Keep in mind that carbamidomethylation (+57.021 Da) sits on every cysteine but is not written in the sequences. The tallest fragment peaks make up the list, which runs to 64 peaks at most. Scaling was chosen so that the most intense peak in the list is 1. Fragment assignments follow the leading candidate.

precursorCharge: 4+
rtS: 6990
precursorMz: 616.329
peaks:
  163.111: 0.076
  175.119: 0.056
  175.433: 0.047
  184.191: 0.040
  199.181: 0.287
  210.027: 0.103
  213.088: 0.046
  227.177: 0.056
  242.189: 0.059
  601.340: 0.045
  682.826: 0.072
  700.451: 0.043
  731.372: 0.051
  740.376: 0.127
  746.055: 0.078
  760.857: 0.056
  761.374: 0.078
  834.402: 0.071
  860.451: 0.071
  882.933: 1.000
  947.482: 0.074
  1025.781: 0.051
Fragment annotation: 175.119 -> y(1), 199.181 -> a(2), 227.177 -> b(2), 242.189 -> internal LK, 682.826 -> y(10)^2+, 746.055 -> y(18)^3+, 760.857 -> y(12)^2+, 834.402 -> y(13)^2+, 882.933 -> y(14)^2+
Proposed peptides:
- LIETLKPFGVFEEEEELQRR: 0.90
Modified residues: none
Formula: C111H176N28O35
Backbone bonds with an ion: 6 of 19
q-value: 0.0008
Protein match: Poly(A) polymerase alpha (PAPOLA, P51003)
Position in protein: 42-61
Protein's organism: Homo sapiens
Precursor neutral mass: 2461.287 Da
Stretches of unproven order: E3-K6, G9-V10, F11-R19

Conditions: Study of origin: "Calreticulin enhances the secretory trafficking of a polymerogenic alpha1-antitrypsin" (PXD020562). Sample: Homo sapiens. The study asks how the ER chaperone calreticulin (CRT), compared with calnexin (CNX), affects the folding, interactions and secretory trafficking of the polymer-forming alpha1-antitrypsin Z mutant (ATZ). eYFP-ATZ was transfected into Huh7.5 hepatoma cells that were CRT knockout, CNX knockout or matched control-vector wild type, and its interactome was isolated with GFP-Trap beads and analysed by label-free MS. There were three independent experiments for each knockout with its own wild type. Sample details: strain: Huh7.5; material: hepatoma cells; treatment: transfected with eYFP-ATZ; extract: GFP-Trap pull-down of eYFP-ATZ. Digestion enzyme: trypsin. Which fragmentation method? HCD.